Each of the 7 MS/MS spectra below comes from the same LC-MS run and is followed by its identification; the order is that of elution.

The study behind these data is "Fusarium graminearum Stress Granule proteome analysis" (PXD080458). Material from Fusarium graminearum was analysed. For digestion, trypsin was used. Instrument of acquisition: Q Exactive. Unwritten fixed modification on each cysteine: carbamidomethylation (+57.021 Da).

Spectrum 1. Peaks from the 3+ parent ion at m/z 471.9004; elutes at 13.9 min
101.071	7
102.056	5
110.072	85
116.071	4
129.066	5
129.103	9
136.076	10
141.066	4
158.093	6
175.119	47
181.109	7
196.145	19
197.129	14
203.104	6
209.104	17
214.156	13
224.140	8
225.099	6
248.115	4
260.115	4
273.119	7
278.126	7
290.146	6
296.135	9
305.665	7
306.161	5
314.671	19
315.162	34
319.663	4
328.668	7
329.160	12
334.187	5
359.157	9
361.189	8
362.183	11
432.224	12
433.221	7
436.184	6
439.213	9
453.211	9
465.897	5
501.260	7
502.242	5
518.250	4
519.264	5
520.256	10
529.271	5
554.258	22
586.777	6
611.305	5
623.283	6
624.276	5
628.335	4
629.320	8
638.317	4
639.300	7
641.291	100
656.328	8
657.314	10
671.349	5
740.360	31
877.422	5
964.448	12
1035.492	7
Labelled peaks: 175.119 y1 +R, 290.146 y2 +D, 453.211 y3 +Y, 554.258 y4 +T, 641.291 y5 +S, 740.360 y6 +V, 877.422 y7 +H, 439.213 y7 2+, 964.448 y8 +S, 1035.492 y9 +A, 518.250 y9 2+, 586.777 y10 2+ +H, 158.093 y1-NH3, 273.119 y2-NH3, 436.184 y3-NH3, 623.283 y5-H2O, 224.140 b2-H2O, 362.183 b3-NH3, 433.221 b4-NH3, 519.264 b5-H2O, 520.256 b5-NH3, 656.328 b6-H2O, 657.314 b6-NH3, 328.668 b6-H2O 2+, 329.160 b6-NH3 2+, 101.071 a1, 214.156 a2, 465.897 p-H2O 3+, 181.109 HA-CO internal, 209.104 HA internal, 225.099 SH internal, 278.126 HAS-H2O internal, 296.135 HAS internal, 110.072 immonium H, 136.076 immonium Y
Proposed sequence: QLHASHVSTYDR [0.99]

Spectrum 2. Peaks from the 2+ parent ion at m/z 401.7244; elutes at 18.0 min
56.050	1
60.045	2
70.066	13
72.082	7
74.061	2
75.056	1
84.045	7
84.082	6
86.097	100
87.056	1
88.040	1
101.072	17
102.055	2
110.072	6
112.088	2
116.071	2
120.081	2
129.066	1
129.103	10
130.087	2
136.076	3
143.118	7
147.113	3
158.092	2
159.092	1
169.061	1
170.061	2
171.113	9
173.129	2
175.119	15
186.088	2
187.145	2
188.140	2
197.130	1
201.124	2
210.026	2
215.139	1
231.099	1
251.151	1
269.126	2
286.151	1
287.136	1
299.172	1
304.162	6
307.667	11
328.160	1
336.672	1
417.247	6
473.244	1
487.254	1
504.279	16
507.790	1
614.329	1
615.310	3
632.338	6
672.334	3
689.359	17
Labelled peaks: 175.119 y1 +R, 304.162 y2 +E, 417.247 y3 +L, 504.279 y4 +S, 632.338 y5 +Q, 689.359 y6 +G, 171.113 b2 +LG, 299.172 b3 +Q, 158.092 y1-NH3, 286.151 y2-H2O, 287.136 y2-NH3, 487.254 y4-NH3, 614.329 y5-H2O, 615.310 y5-NH3, 307.667 y5-H2O 2+, 672.334 y6-NH3, 336.672 y6-NH3 2+, 143.118 a2, 173.129 SL-CO internal, 186.088 GQ internal, 201.124 SL internal, 60.045 immonium S, 84.045 immonium E-H2O, 86.097 immonium L/I, 101.072 immonium Q, 102.055 immonium E, 112.088 immonium R-NH3
Proposed sequence: LGQSLER [0.99]

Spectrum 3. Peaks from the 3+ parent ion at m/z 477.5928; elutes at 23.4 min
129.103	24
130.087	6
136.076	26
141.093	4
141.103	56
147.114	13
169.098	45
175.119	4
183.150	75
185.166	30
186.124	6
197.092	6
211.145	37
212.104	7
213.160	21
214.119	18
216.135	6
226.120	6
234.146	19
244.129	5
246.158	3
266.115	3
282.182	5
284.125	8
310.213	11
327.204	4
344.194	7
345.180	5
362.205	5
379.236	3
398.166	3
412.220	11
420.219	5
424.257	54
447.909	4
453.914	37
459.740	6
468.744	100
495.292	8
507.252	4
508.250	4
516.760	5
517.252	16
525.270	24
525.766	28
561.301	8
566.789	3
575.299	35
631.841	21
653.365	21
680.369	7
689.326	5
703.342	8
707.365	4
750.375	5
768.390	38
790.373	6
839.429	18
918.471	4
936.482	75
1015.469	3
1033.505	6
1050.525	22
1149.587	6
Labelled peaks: 147.114 y1 +K, 234.146 y2 +S, 362.205 y3 +Q, 525.270 y4 +Y, 653.365 y5 +K, 768.390 y6 +D, 839.429 y7 +A, 420.219 y7 2+, 936.482 y8 +P, 468.744 y8 2+, 1050.525 y9 +N, 525.766 y9 2+, 1149.587 y10 +V, 575.299 y10 2+, 631.841 y11 2+ +I, 680.369 y12 2+ +P, 453.914 y12 3+, 169.098 b2 +AP, 282.182 b3 +I, 495.292 b5 +VN, 129.103 y1-H2O, 130.087 y1-NH3, 216.135 y2-H2O, 344.194 y3-H2O, 345.180 y3-NH3, 507.252 y4-H2O, 750.375 y6-H2O, 918.471 y8-H2O, 459.740 y8-H2O 2+, 1033.505 y9-NH3, 516.760 y9-H2O 2+, 517.252 y9-NH3 2+, 566.789 y10-NH3 2+, 141.103 a2, 183.150 PI-CO internal, 185.166 IV-CO internal, 186.124 VN-CO internal, 211.145 PI internal, 212.104 NP internal, 213.160 IV internal, 214.119 VN internal, 244.129 DK internal, 284.125 PAD internal, 310.213 PIV internal, 327.204 IVN internal, 398.166 NPAD internal, 412.220 PADK internal, 424.257 PIVN internal, 703.342 PADKYQ internal, 136.076 immonium Y
Proposed sequence: APIVNPADKYQSK [0.99]

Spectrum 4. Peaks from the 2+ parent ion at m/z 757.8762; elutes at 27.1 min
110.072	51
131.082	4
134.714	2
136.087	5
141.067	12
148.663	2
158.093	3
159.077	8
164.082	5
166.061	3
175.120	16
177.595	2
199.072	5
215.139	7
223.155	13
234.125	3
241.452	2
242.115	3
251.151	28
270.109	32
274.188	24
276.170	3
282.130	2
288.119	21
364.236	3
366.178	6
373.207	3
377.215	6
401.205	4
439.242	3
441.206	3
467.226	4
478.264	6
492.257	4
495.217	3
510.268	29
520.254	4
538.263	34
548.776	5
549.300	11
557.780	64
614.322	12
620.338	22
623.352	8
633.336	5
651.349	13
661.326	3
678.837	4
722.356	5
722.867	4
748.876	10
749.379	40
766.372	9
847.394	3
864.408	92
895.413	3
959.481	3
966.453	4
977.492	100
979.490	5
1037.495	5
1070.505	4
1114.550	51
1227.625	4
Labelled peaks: 175.120 y1 +R, 276.170 y2 +T, 377.215 y3 +T, 478.264 y4 +T, 549.300 y5 +A, 620.338 y6 +A, 749.379 y7 +E, 864.408 y8 +D, 977.492 y9 +L, 1114.550 y10 +H, 557.780 y10 2+, 1227.625 y11 +L, 614.322 y11 2+, 678.837 y12 2+ +E, 722.356 y13 2+ +S, 159.077 b2 +AS, 288.119 b3 +E, 401.205 b4 +L, 538.263 b5 +H, 651.349 b6 +L, 766.372 b7 +D, 895.413 b8 +E, 966.453 b9 +A, 1037.495 b10 +A, 158.093 y1-NH3, 959.481 y9-H2O, 548.776 y10-H2O 2+, 141.067 b2-H2O, 270.109 b3-H2O, 520.254 b5-H2O, 633.336 b6-H2O, 131.082 a2, 373.207 a4, 510.268 a5, 623.352 a6, 748.876 p-H2O 2+, 223.155 LH-CO internal, 251.151 LH internal, 364.236 LHL internal, 366.178 HLD internal, 467.226 SELH internal, 495.217 HLDE internal, 110.072 immonium H
Proposed sequence: ASELHLDEAATTTR [0.99]

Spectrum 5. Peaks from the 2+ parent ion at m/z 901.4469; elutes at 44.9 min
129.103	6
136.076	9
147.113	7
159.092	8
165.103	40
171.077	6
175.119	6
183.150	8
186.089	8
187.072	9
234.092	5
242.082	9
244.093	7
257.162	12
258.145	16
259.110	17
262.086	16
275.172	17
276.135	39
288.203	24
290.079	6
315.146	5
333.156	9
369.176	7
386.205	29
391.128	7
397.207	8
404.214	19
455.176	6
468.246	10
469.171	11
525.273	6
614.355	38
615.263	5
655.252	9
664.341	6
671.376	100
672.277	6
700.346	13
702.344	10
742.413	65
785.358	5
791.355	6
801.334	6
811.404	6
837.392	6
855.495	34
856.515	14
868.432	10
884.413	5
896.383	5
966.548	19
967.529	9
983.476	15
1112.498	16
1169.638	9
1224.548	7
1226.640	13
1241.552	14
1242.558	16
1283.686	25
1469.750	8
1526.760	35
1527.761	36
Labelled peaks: 147.113 y1 +K, 275.172 y2 +Q, 404.214 y3 +E, 614.355 y5 +PI, 671.376 y6 +G, 742.413 y7 +A, 855.495 y8 +L, 1169.638 y10 +WQ, 1226.640 y11 +G, 1283.686 y12 +G, 1469.750 y14 +GE, 1526.760 y15 +G, 276.135 b2 +FQ, 333.156 b3 +G, 129.103 y1-H2O, 257.162 y2-H2O, 258.145 y2-NH3, 386.205 y3-H2O, 259.110 b2-NH3, 315.146 b3-H2O, 615.263 b7-H2O, 801.334 b8-H2O, 186.089 QG internal, 187.072 GE internal, 244.093 GGE internal, 397.207 GPIE internal, 468.246 PIEQ internal, 159.092 immonium W, 1527.761 y15 iso1
Proposed sequence: FQGGEGGWQLAGPIEQK [0.99]

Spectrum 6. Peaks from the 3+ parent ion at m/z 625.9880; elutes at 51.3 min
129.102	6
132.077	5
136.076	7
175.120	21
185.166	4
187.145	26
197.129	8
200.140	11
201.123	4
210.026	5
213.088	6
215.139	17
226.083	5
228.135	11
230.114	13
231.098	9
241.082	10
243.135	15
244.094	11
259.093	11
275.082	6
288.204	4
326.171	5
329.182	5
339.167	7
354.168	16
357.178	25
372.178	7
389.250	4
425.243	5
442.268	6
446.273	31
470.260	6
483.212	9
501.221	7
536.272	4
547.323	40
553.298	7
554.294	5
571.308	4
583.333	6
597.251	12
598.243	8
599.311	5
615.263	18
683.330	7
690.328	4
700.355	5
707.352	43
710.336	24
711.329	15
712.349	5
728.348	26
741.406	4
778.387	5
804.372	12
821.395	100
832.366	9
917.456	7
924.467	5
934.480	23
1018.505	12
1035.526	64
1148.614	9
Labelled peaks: 175.120 y1 +R, 288.204 y2 +L, 389.250 y3 +T, 446.273 y4 +G, 547.323 y5 +T, 707.352 y6 +C, 821.395 y7 +N, 934.480 y8 +I, 1035.526 y9 +T, 1148.614 y10 +I, 259.093 b2 +EE, 372.178 b3 +L, 501.221 b4 +E, 615.263 b5 +N, 728.348 b6 +I, 690.328 y6-NH3, 804.372 y7-NH3, 917.456 y8-NH3, 1018.505 y9-NH3, 241.082 b2-H2O, 354.168 b3-H2O, 483.212 b4-H2O, 597.251 b5-H2O, 598.243 b5-NH3, 710.336 b6-H2O, 924.467 b8-H2O, 231.098 a2, 700.355 a6, 187.145 IT-CO internal, 197.129 IT-H2O internal, 200.140 NI-CO internal, 215.139 IT internal, 226.083 EN-H2O internal, 228.135 NI internal, 243.135 EL internal, 244.094 EN internal, 275.082 NC internal, 329.182 TIN internal, 339.167 LEN-H2O internal, 357.178 LEN internal, 442.268 NIIT internal, 470.260 LENI internal
Proposed sequence: EELENIITINCTGTLR [0.99]

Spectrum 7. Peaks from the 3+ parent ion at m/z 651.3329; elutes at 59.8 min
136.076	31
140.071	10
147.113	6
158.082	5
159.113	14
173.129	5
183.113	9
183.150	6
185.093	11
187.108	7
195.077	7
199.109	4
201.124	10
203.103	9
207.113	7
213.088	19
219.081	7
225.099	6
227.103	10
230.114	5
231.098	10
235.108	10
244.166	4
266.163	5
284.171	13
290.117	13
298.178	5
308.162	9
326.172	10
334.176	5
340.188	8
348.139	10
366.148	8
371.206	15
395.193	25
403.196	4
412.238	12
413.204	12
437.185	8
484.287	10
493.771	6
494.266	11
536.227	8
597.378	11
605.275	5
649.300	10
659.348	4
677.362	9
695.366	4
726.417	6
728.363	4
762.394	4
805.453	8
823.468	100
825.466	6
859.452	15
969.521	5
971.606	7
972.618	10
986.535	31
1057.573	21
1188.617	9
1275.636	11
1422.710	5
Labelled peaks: 147.113 y1 +K, 284.171 y2 +H, 371.206 y3 +S, 484.287 y4 +L, 597.378 y5 +L, 726.417 y6 +E, 823.468 y7 +P, 412.238 y7 2+, 986.535 y8 +Y, 493.771 y8 2+, 1057.573 y9 +A, 1188.617 y10 +M, 1275.636 y11 +S, 1422.710 y12 +F, 231.098 b2 +ET, 677.362 b6, 266.163 y2-H2O, 805.453 y7-H2O, 213.088 b2-H2O, 326.172 b3-H2O, 413.204 b4-H2O, 659.348 b6-H2O, 203.103 a2, 159.113 SV-CO internal, 173.129 IS-CO internal, 183.113 IS-H2O internal, 187.108 SV internal, 199.109 PE-CO internal, 201.124 IS internal, 207.113 FS-CO internal, 219.081 SM internal, 225.099 SH internal, 227.103 PE internal, 235.108 FS internal, 290.117 SMA internal, 334.176 SVF internal, 340.188 PEL internal, 348.139 FSM-H2O internal, 366.148 FSM internal, 437.185 FSMA internal, 136.076 immonium Y
Proposed sequence: ETISVFSMAYPELLSHK [0.99]